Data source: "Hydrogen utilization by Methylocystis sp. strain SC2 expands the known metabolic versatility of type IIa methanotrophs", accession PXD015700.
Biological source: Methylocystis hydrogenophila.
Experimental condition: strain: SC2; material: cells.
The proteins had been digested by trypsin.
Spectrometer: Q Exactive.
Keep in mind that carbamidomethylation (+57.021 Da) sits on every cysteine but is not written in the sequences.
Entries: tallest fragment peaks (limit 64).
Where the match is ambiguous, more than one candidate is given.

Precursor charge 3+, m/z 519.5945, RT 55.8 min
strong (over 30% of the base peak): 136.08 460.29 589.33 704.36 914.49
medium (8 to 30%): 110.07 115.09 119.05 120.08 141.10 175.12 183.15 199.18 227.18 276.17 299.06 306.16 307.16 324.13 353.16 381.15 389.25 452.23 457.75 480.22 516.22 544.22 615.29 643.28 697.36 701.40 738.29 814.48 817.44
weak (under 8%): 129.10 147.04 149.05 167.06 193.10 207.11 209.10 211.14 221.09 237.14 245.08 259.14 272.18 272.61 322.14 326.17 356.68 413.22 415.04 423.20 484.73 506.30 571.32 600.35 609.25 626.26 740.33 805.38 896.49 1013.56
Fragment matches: 175.12 y1 +R; 276.17 y2 +T; 389.25 y3 +L; 460.29 y4 +A; 589.33 y5 +E; 704.36 y6 +D; 817.44 y7 +L; 914.49 y8 +P; 457.75 y8++; 1013.56 y9 +V; 697.36 y13++; 221.09 b2 +YG; 544.22 b5 +DAH; 272.61 b5++; 643.28 b6 +V; 322.14 b6++; 740.33 b7 +P; 484.73 b9++ +LD; 259.14 y2-NH3; 571.32 y5-H2O; 896.49 y8-H2O; 193.10 a2; 516.22 a5; 615.29 a6; 183.15 internal PL-CO; 209.10 internal AH; 211.14 internal PL; 237.14 internal HV; 245.08 internal DE; 324.13 internal DAH; 326.17 internal PLD; 381.15 internal GDAH; 423.20 internal DAHV; 110.07 imm H; 136.08 imm Y
Peptide call: YGDAHVPLDEALTR
Confidence in the match: confident, 99%
Molecular formula: C68H105N19O23
Theoretical neutral mass: 1555.7631 Da
Precursor error: -0.9 ppm
Matched intensity: 69%
Stretches of unproven order: D3-H5